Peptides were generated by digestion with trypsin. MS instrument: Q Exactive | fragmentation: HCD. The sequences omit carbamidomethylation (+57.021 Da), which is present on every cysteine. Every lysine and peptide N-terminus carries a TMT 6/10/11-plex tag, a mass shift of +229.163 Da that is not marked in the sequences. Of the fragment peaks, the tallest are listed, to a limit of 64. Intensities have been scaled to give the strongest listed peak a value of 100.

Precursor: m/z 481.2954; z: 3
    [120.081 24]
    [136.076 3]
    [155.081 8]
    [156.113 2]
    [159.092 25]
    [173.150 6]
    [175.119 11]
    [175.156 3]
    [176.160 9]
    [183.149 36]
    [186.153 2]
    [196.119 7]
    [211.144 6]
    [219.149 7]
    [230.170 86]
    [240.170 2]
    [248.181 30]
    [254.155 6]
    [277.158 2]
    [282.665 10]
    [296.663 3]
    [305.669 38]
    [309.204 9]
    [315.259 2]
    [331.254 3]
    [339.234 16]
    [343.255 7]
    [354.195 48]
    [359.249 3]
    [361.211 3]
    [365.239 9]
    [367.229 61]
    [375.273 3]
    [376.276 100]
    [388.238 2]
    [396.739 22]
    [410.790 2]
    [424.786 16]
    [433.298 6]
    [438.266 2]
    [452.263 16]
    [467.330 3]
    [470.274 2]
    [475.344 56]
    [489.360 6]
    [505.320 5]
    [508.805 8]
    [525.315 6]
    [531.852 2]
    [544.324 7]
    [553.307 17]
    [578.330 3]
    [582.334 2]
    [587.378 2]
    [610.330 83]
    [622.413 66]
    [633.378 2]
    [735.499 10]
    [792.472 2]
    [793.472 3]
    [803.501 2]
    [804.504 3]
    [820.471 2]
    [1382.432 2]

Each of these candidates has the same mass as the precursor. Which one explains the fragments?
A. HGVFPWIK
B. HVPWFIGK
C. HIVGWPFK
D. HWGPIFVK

(D)
Per candidate, the matched b and y ions number 3 for A, 3 for B, 2 for C and 11 for D.

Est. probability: 0.99
Fragment ions: immonium F at 120.081, internal-GP at 155.081, immonium W at 159.092, internal-PI-CO at 183.149, internal-PI at 211.144, intact tag at 230.170, b2²⁺ at 277.158, b3-H2O²⁺ at 296.663, b3²⁺ at 305.669, a1 at 339.234, b4²⁺ at 354.195, y1-NH3 at 359.249, b1 at 367.229, y1 at 376.276, y2 at 475.344, a2 at 525.315, b2 at 553.307, a3 at 582.334, b3 at 610.330, y3 at 622.413, y4 at 735.499, a5 at 792.472, b5 at 820.471